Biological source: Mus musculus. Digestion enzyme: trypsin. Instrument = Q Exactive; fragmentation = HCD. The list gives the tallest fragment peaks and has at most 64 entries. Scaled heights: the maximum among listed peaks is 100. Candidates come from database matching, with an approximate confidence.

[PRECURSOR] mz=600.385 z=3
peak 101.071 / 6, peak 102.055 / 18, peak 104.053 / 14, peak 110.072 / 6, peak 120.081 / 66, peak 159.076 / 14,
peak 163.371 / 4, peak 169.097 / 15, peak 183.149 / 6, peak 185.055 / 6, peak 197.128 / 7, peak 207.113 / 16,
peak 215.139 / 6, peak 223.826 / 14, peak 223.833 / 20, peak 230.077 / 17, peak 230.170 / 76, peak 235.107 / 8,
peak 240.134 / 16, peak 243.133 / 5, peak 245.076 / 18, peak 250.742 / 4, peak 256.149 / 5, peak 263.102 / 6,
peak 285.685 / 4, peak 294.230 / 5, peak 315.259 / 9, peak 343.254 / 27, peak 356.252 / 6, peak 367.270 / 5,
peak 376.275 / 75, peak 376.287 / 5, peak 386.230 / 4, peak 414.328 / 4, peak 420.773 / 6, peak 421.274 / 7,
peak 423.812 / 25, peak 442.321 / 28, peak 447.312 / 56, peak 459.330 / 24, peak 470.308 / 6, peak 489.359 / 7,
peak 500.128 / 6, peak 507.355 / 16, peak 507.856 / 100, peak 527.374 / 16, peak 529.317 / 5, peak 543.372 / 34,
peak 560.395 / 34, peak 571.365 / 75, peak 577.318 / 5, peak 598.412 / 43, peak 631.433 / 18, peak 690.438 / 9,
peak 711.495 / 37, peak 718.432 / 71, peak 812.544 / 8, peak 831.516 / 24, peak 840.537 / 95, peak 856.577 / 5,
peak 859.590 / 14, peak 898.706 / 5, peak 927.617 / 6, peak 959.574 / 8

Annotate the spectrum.
376.28	y_1
447.31	y_2
560.40	y_3
631.43	y_4
343.25	b_1
527.37	b_3
598.41	b_4
711.50	b_5
840.54	b_6
543.37	y_3-NH3
315.26	a_1
812.54	a_6
102.06	immonium E
230.17	tag ion

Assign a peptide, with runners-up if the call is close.
  (tmt)-LLAALEVASAALAK(tmt) [secure, 99%]

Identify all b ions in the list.
b1, b3, b4, b5 and b6.

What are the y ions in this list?
y1, y2, y3 and y4.

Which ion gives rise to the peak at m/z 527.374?
The m/z 527.374 peak is b_3, meaning the first 3 residues (LLA), charge 1+.